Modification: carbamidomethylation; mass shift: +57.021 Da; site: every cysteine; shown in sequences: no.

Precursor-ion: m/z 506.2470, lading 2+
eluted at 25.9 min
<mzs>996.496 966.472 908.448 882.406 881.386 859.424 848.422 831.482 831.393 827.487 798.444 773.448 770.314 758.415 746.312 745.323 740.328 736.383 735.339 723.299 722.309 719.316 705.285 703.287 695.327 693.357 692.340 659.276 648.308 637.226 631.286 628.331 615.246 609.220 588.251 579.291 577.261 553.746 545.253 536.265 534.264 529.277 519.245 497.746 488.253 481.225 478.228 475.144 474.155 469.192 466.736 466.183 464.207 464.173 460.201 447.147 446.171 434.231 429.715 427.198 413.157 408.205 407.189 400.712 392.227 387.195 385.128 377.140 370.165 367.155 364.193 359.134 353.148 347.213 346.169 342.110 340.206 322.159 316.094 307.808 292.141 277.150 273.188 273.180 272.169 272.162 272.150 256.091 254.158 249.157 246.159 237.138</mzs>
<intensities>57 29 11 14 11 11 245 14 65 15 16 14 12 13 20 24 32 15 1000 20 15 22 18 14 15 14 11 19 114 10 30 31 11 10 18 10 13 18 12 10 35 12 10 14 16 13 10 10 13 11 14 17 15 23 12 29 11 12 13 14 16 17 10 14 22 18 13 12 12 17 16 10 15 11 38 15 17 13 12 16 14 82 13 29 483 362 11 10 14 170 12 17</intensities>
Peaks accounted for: a2 = 249.16; y2-H2O = 254.16; y2 = 272.17; b2 = 277.15; b3-H2O = 346.17; y3 = 387.20; int(SNFD) = 464.17; b4 = 478.23; y4 = 534.26; y5-NH3 = 631.29; y5 = 648.31; b6-H2O = 722.31; b6-NH3 = 723.30; y6 = 735.34; b6 = 740.33; y7-NH3 = 831.39; y7 = 848.42
Peptide: YLSNFDPR
Match confidence: secure, 99%
PTMs: none | Monoisotopic mass: 1010.4821 Da | Error: -2.7 ppm | Matched intensity: 62% | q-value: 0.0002 | Protein match: SCO1/SenC family protein (CCNA_03618, A0A0H3CC20) | Protein positions: 112-119 | Species: Caulobacter vibrioides | Measured neutral mass: 1010.479 Da | Stretches of unproven order: P7-R8

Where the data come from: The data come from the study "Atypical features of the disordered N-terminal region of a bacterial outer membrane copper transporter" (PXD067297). In terms of species, the sample is from Caulobacter vibrioides NA1000. Conditions of this sample: strain: NA1000; medium: PYE. The proteins were cleaved with trypsin. These spectra were measured on timsTOF Pro.